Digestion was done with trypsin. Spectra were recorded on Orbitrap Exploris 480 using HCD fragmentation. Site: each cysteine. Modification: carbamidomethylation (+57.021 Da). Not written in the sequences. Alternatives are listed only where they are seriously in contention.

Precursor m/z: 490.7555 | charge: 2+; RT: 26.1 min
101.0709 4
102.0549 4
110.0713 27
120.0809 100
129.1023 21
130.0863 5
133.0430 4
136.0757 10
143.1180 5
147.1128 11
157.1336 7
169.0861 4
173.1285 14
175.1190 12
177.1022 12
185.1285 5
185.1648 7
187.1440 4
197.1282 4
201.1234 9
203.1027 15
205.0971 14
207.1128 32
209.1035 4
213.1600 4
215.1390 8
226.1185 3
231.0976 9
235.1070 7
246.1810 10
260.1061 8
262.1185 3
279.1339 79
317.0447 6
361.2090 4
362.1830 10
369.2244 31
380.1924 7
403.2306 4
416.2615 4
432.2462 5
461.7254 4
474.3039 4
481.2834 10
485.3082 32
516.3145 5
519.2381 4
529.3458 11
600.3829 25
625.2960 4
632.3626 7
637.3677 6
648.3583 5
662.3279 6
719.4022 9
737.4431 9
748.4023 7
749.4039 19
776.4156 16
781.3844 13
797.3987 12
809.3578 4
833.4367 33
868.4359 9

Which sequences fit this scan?
FGGSSLADVK, probability 99%

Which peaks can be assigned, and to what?
Imm-F = 120.08; y1-H2O = 129.10; y1-NH3 = 130.09; y1 = 147.11; a2 = 177.10; b2 = 205.10; y2 = 246.18; b3 = 262.12; y3 = 361.21; y4 = 432.25; y6 = 632.36; y8 = 776.42; y9 = 833.44

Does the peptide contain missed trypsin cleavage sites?
None present.

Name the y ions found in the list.
y1, y2, y3, y4, y6, y8 and y9.